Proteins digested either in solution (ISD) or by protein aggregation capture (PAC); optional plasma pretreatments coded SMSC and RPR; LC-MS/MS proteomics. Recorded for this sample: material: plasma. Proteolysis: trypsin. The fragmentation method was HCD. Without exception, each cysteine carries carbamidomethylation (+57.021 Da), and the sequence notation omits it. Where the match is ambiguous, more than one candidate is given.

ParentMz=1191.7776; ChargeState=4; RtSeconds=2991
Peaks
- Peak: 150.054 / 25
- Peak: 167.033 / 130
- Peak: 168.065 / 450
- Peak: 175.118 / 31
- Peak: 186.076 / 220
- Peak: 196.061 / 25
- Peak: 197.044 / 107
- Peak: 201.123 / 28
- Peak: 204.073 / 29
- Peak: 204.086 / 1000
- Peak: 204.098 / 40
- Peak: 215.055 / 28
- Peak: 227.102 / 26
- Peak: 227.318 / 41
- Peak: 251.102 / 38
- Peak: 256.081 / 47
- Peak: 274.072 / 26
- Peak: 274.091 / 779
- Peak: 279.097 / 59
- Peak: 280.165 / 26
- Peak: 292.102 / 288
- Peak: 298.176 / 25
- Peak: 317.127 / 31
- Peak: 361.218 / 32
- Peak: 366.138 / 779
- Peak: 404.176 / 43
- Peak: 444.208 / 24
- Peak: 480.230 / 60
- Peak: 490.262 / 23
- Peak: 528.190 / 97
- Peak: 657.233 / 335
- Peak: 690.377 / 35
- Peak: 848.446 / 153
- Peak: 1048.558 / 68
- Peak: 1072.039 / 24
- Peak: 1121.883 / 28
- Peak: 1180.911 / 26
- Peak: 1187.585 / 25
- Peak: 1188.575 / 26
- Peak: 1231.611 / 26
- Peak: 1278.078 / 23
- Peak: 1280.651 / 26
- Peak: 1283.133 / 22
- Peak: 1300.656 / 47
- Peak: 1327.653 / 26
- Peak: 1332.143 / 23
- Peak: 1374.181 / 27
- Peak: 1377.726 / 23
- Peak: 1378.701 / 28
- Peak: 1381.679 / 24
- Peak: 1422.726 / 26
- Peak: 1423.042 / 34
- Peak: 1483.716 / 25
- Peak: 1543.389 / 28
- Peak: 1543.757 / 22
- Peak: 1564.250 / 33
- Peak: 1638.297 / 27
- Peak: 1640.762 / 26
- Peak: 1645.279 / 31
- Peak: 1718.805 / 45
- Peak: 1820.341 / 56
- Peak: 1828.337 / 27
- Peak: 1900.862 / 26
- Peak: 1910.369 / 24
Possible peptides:
- GCVLLSYLN(HexNAc4Hex6NeuAc2)ETVTVSASLESVR - 90%
Modified residues: an N-glycan of composition HexNAc4Hex6NeuAc2 on N9; Molecular formula: C193H319N33O102S; Calculated mass: 4763.0510 Da; Precursor error: +6.4 ppm; Share of listed intensity explained: 76%; Bond coverage: 8 of 21; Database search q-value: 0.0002; Measured neutral mass: 4763.081 Da
Identified fragments: 168.065 is ox HexNAc-2H2O, 175.118 is y1, 186.076 is ox HexNAc-H2O, 201.123 is LS internal, 204.086 is ox HexNAc, 251.102 is SY internal, 274.091 is ox NeuAc-H2O, 292.102 is ox NeuAc, 317.127 is b3, 361.218 is y3, 366.138 is ox HexHexNAc, 444.208 is NETV internal, 490.262 is y4, 528.190 is ox Hex2HexNAc, 657.233 is ox HexHexNAcNeuAc, 690.377 is y6, 848.446 is y8, 1048.558 is y10, 1300.656 is Y1^2+, 1377.726 is y13, 1564.250 is Y4^2+, 1645.279 is Y5^2+